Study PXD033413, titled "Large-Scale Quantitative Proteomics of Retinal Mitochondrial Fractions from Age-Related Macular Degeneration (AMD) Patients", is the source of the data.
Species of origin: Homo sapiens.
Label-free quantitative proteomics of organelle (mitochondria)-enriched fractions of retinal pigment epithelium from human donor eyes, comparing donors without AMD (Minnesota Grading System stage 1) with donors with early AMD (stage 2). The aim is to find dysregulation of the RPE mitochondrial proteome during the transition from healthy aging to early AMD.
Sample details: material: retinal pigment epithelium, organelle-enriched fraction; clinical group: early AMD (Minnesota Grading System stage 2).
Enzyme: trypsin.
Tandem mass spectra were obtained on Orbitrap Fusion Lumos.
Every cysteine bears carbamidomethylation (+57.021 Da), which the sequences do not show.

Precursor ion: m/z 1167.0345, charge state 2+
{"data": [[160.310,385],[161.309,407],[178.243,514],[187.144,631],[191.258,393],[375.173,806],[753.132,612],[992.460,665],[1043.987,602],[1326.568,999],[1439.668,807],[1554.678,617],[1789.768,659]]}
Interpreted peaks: y10 1326.57, y11 1439.67, y12 1554.68, b3 375.17, a2 187.14
Suggested sequence: TLCVAYADLSENEYEEWLK, probability 0.60